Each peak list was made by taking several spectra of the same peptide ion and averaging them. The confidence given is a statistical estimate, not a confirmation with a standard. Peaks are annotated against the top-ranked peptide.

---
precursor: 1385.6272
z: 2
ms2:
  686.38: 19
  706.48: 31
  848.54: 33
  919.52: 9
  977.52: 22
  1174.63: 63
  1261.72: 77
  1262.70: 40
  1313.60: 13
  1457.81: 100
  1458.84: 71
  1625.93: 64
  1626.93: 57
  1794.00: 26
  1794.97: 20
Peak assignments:
y8: 706.48
y10 +AA: 848.54
y11 +A: 919.52
y14 +PTG: 1174.63
y15 +S: 1261.72
y17 +PV: 1457.81
y19 +PA: 1625.93
y21 +PA: 1794.00
b10: 977.52
b14: 1313.60
b7-18: 686.38
y15+i: 1262.70
y17+i: 1458.84
y19+i: 1626.93
Peptide call: MAAEDGEADSPAPAPVSPTGAAAASGGGTEK
ID confidence: fairly high
Not ruled out: none
Formula: C113H180N32O47S | Monoisotopic mass: 2769.2399 Da | Cleavages seen: 8 of 30

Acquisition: The sample was prepared from Zea mays. For these spectra the fragmentation method was HCD. Low-resolution MS/MS; allow 0.5 m/z on fragment masses.